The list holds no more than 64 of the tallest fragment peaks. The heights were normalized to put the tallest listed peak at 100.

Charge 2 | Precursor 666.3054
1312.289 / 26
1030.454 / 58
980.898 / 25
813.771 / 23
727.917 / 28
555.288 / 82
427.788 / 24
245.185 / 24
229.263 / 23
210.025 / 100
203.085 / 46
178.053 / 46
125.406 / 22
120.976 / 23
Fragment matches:
555.29 y5
1030.45 y9
203.09 b2
Proposed peptides:
1. AMVTC(+57.02)VDPDAPR, probability 0.90
PTMs: carbamidomethylation on C5; Formula: C54H90N16O19S2; Monoisotopic mass: 1330.6010 Da; Mass error: -3.5 ppm; Bonds covered: 3 of 11; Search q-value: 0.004; Precursor neutral mass: 1330.596 Da; Order taken from the database: A1-M2, T4-D7, P8-R12

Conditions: The proteins had been digested by trypsin. Acquired on Q Exactive with HCD.